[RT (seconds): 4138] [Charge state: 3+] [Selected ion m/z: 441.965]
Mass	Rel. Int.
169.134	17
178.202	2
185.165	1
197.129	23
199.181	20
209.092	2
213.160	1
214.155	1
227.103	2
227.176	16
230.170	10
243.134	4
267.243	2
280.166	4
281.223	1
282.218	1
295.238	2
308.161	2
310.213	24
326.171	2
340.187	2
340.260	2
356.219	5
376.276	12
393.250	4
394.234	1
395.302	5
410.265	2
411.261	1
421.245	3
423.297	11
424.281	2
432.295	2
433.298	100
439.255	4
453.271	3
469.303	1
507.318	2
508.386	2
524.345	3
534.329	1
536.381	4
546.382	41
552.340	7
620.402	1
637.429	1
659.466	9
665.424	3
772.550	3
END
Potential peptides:
  LLEPVLLLGK[TMT6plex] (prob. 0.99)
Modifications: a TMT 6/10/11-plex tag on K10
Calculated monoisotopic mass: 1322.8740 Da
Explained intensity: 89%
Bonds covered: 8 of 9
Protein match: Small ribosomal subunit protein uS9 (Rps16, P14131)
Protein positions: 51-60
Organism: Mus musculus
Observed mass: 1322.873 Da
Peak identities:
- 169.134: internal PV-28
- 185.165: internal VL-28
- 197.129: internal PV
- 199.181: a2
- 209.092: internal EP-18
- 213.160: internal VL
- 227.103: internal EP
- 227.176: b2
- 230.170: intact tag
- 243.134: internal LE
- 308.161: internal EPV-18
- 310.213: internal PVL
- 326.171: internal EPV
- 340.187: internal LEP
- 340.260: internal LLL
- 356.219: b3
- 376.276: y1
- 423.297: internal PVLL
- 433.298: y2
- 439.255: internal LEPV
- 453.271: b4
- 524.345: a5
- 534.329: b5-18
- 536.381: internal PVLLL
- 546.382: y3
- 552.340: b5
- 637.429: a6
- 659.466: y4
- 665.424: b6
- 772.550: y5

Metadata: The origin of the sample is Mus musculus. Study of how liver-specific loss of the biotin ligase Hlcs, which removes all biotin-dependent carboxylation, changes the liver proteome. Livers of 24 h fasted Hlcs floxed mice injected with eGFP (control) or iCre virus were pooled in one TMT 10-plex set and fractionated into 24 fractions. Recorded for this sample: run type: fraction series; material: liver; genotype: Hlcs floxed; time: 24 h fasted; tmt mix: eGFP-injected control and iCre-injected Hlcs liver knockout; fraction: 11. Protease for the digest: trypsin. Instrument and fragmentation method: Orbitrap Fusion Lumos, HCD.